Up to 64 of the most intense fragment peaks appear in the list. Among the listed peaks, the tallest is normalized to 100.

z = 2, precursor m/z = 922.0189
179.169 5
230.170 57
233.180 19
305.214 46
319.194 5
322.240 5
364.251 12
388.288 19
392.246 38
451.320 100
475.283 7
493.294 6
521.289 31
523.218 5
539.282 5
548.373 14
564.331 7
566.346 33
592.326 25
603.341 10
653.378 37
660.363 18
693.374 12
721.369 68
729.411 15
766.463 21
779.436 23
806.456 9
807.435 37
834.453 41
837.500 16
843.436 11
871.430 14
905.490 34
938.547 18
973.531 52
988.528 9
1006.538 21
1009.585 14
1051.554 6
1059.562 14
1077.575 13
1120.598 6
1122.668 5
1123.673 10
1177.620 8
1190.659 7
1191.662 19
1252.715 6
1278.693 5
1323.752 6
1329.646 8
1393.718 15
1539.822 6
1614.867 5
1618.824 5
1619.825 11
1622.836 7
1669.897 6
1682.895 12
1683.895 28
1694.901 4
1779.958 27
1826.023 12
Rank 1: [+304.2071]-SEAELATALSDK[+304.2071]
Certainty: 99%
Close rivals: none found
Modified residues: a TMTpro tag on the N-terminus and a TMTpro tag on K12; Chemical formula: C67[13C]14H137N15[15N]4O28; Error: +0.1 ppm; Explained intensity: 54%; Bond coverage: 11 of 11; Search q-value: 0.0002; Organism: Mus musculus; Stretches of unproven order: none
Matched peaks:
179.169 5 ?
230.170 57 ?
233.180 19 ?
305.214 46 tag ion
319.194 5 ?
322.240 5 ?
364.251 12 a1
388.288 19 ?
392.246 38 b1
451.320 100 y1
475.283 7 ?
493.294 6 a2
521.289 31 b2
523.218 5 ?
539.282 5 ?
548.373 14 ?
564.331 7 a3
566.346 33 y2
592.326 25 b3
603.341 10 ?
653.378 37 y3
660.363 18 ?
693.374 12 a4
721.369 68 b4
729.411 15 ?
766.463 21 y4
779.436 23 ?
806.456 9 a5
807.435 37 ?
834.453 41 b5
837.500 16 y5
843.436 11 ?
871.430 14 ?
905.490 34 b6
938.547 18 y6
973.531 52 ?
988.528 9 b7-H2O
1006.538 21 b7
1009.585 14 y7
1051.554 6 ?
1059.562 14 b8-H2O
1077.575 13 b8
1120.598 6 ?
1122.668 5 y8
1123.673 10 ?
1177.620 8 ?
1190.659 7 b9
1191.662 19 ?
1252.715 6 ?
1278.693 5 ?
1323.752 6 ?
1329.646 8 ?
1393.718 15 ?
1539.822 6 ?
1614.867 5 ?
1618.824 5 ?
1619.825 11 ?
1622.836 7 ?
1669.897 6 ?
1682.895 12 ?
1683.895 28 ?
1694.901 4 ?
1779.958 27 ?
1826.023 12 ?

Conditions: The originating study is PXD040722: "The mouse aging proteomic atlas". Taxonomy: Mus musculus. Conditions of this sample: strain: C57BL/6J; genotype: wild type; mixed in run: ages 6, 15, 24 and 30 months. The peptides result from digestion with trypsin. Which instrument? Orbitrap Fusion Lumos.